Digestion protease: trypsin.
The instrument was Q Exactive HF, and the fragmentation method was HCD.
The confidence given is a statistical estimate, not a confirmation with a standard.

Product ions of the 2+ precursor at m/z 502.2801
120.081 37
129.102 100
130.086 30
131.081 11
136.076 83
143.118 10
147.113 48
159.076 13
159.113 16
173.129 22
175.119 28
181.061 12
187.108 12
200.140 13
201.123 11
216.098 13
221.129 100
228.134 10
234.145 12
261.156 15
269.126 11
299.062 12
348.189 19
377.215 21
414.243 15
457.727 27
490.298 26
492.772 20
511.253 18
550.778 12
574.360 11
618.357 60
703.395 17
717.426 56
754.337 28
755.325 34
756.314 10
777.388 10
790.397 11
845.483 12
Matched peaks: 175.119 is y1+ +R; 377.215 is y3+ +TT; 490.298 is y4+ +I; 618.357 is y5+ +Q; 717.426 is y6+ +V; 845.483 is y7+ +Q; 159.076 is b2+ +AS; 414.243 is y7-H2O++; 269.126 is b3-H2O+; 131.081 is a2+
Proposed peptide: ASQVQITTR
Match confidence: 99%
Modifications: none
Calculated monoisotopic mass: 1002.5458 Da
Bonds covered: 6 of 8
Order not fixed by the main ion series: A1-S2